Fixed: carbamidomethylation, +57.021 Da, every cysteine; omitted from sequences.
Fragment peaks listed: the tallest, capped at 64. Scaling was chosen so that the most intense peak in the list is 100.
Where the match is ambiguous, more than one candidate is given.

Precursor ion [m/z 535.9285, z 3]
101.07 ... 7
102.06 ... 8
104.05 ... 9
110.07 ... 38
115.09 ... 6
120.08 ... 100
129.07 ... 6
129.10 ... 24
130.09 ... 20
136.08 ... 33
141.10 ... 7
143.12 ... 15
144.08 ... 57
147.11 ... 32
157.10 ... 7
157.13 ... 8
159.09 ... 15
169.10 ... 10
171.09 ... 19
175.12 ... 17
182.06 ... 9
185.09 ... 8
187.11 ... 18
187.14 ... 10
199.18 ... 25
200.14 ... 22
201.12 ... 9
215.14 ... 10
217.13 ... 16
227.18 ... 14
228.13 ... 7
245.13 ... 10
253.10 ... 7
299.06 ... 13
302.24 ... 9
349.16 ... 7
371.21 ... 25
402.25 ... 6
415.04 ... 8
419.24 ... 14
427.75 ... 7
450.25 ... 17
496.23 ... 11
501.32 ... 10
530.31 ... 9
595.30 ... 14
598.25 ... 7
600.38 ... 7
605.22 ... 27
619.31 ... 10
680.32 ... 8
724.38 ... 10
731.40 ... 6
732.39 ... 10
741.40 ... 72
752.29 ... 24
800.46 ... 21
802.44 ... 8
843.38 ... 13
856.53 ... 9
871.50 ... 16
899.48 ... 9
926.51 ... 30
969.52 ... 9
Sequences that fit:
#1 FPSSSMDIPNHFVK [0.90]
PTMs: none; Molecular formula: C73H108N18O21S; Calculated monoisotopic mass: 1604.7657 Da; Mass error: -1.3 ppm; Matched intensity: 44%; Backbone bonds with an ion: 6 of 13; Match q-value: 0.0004; Protein: DNA polymerase epsilon subunit 2 (POLE2, Q5ZKQ6); Taxon: Gallus gallus; Precursor neutral mass: 1604.764 Da; Order not shown by the fragments: F1-P2, S3-M6, P9-N10, H11-V13
Explained peaks: 104.05 imm. M, 110.07 imm. H, 120.08 imm. F, 129.10 y1-18, 130.09 y1-17, 147.11 y1, 217.13 a2, 245.13 b2, 349.16 internal PNH, 371.21 y6^2+, 427.75 y7^2+, 496.23 internal PNHF, 530.31 y4, 595.30 internal PNHFV, 605.22 internal PSSSMD, 724.38 y6-17, 741.40 y6, 752.29 b7, 969.52 y8

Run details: The sample: organism: Gallus gallus; fraction: high-pH fraction 7. The digesting enzyme was trypsin. Fragment spectra were generated by HCD and measured on Q Exactive.